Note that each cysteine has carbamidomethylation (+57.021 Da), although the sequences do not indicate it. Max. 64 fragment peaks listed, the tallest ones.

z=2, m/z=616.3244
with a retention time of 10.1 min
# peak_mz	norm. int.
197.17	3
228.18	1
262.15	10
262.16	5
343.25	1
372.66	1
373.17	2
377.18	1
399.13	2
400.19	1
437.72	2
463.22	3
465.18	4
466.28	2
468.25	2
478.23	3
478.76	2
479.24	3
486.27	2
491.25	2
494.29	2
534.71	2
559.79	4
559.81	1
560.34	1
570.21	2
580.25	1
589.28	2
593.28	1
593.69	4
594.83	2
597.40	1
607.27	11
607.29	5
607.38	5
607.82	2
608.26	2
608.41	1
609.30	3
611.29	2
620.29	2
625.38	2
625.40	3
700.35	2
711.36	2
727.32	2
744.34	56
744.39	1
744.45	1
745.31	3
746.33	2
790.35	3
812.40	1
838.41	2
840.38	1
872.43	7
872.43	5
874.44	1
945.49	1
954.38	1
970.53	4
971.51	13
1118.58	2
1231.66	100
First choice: LFVKHETDSR
Confidence in the match: 99%
Modifications: none
Molecular formula: C54H86N16O17
Monoisotopic mass: 1230.6357 Da
Mass error: -1.2 ppm
Share of listed intensity explained: 68%
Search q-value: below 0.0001
Measured neutral mass: 1230.634 Da
What each peak is: 262.15 [y2]; 377.18 [y3]; 478.23 [y4]; 607.27 [y5]; 744.34 [y6]; 372.66 [y6++]; 872.43 [y7]; 971.51 [y8]; 1118.58 [y9]; 559.79 [y9++]; 625.38 [b5]; 727.32 [y6-NH3]; 607.38 [b5-H2O]; 607.82 [parent-NH3++]; 1231.66 [parent]

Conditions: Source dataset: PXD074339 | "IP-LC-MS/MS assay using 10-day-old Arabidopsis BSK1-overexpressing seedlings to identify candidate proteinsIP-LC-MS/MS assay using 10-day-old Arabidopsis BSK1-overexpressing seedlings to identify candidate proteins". The sample derives from Arabidopsis thaliana. Sample conditions: material: seedlings; time: 10 days; extract: anti-GFP immunoprecipitation. For digestion, trypsin was used. The peptide ions were fragmented by CID; the mass spectrometer was timsTOF Pro.